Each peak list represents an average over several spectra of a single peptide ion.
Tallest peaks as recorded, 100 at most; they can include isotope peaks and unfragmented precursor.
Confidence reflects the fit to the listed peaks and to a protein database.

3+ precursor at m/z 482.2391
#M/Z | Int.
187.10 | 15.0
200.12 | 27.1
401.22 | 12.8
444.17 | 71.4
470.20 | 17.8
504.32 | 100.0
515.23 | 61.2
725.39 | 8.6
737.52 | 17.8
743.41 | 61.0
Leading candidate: VNDDVAAQQATNAK
Confidence: uncertain, 60%
Other contenders: another sequence or form - uncertain, 40%
What each peak is: 200.12 y2-H2O, 444.17 b4, 504.32 y5, 515.23 a5

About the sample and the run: Sample origin: Escherichia coli. The method of fragmentation was HCD. MS2 resolution: low (0.5 m/z tolerance).